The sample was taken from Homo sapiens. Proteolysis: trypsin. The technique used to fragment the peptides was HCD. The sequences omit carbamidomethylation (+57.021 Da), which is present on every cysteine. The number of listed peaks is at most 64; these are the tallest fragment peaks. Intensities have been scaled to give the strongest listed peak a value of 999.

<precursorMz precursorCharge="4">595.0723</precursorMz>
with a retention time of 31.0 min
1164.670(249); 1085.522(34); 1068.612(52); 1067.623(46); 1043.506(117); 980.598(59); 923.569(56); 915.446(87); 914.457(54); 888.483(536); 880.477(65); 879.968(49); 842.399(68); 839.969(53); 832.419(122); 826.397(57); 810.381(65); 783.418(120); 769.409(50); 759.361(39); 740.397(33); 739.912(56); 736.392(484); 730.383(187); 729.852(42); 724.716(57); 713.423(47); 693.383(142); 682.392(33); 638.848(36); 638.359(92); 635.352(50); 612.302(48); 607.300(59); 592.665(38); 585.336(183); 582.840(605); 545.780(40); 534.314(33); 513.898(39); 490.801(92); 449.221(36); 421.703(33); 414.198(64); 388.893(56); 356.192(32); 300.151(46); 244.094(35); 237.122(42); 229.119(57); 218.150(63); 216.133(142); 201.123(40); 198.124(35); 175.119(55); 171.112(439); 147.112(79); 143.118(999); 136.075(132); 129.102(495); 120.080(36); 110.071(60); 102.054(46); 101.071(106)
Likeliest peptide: AVESSKPLSN[Deamidated]AQPSGPLKPVGNAK
Est. probability: 0.90
Runners-up: AVESSKPLSNAQ[Deamidated]PSGPLKPVGNAK [0.10]
The fragments leave the site open.
Molecular formula: C103H173N29O35
Monoisotopic mass: 2376.2649 Da
Precursor error: -2.0 ppm
Protein match: Myosin light chain kinase, smooth muscle (MYLK, Q15746)
Location: 1007-1030
Species: Homo sapiens
Precursor neutral mass: 2376.260 Da
Peak identities (top candidate):
143.118,a2+
582.840,y12++
888.483,y18++
129.102,y1-H2O+
736.392,y22+++
171.112,b2+
1164.670,y12+
585.336,y6+
216.133,int. SK
693.383,y21+++
783.418,y16++
101.071,Q immonium
490.801,y10++
638.359,y13-NH3++
147.112,y1+
880.477,y18-NH3++ isotope
218.150,y2+
980.598,y10+
607.300,b12++
229.119,int. VE
388.893,y12+++
739.912,y15++
923.569,y9+
839.969,y17++
769.409,y23+++
635.352,y19+++
879.968,y18-NH3++
612.302,int. PLSN[Deamidated]AQ
713.423,y7+
300.151,b3+
1067.623,y11+
102.054,E immonium
201.123,y2-NH3+
592.665,y18+++
198.124,int. SK-H2O
534.314,y11++
682.392,y14++